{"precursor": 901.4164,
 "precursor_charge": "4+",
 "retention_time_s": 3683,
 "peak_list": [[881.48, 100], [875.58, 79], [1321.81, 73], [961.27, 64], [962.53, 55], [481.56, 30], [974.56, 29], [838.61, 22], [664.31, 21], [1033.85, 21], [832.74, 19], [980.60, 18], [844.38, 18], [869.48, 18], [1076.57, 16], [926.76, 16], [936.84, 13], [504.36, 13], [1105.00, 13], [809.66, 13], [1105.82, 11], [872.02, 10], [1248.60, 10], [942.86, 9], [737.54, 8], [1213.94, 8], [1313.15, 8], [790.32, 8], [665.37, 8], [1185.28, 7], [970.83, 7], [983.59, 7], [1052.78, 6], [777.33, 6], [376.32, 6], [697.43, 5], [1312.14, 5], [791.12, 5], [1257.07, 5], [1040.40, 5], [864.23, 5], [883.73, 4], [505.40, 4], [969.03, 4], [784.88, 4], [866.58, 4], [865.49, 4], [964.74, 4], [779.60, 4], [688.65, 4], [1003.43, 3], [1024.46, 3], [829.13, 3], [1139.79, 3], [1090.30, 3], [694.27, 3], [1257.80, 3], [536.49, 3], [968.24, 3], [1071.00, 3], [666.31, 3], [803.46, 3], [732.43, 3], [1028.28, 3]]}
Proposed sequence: (tmt)-C(cam)PPGFTQHHTAC(cam)IDNNEC(cam)GSQPSLC(cam)GAK(tmt) as its M+1 isotope (confidence 80%); else (tmt)-C(cam)PPGFTQHHTAC(cam)IDNNEC(cam)GSQ(deam)PSLC(cam)GAK(tmt) (confidence 10%)
Taxon: Homo sapiens; Measured neutral mass: 3601.636 Da (M+1 peak)
Ion assignments under the best match: y1+ 376.32; y7++ 481.56; y3+ 504.36; y3+ M+1 505.40; y4+ 664.31; y4+ M+1 665.37; b11++ 732.43; y5+ 777.33; b18+++ 790.32; b19+++ 809.66; b20+++ 838.61; y14++ 875.58; b21+++ 881.48; b14++ 926.76; y7+ 961.27; b15++ 983.59; b16++ 1040.40; b17++ 1105.00; b19++ 1213.94; b20++ 1257.07

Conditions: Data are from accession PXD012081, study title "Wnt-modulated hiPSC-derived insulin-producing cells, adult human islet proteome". The sample material stems from Homo sapiens. Cells and islets lysed, FASP digestion, TMT 11-plex labelling, offline basic pH reversed-phase fractionation into 12 fractions; nanoLC (Accucore C18, 2.5 h gradient) on Orbitrap Fusion with multi-notch SPS-MS3 quantification. Sample details: run type: fraction series; material: hiPSC-derived pancreatic endocrine cells and adult pancreatic islets (mixed in TMT pool); extract: basic pH reversed-phase peptide fraction. Protease: trypsin. Fragmentation: CID; instrument: Orbitrap Fusion. The fragment scans are low resolution (about ±0.5 m/z).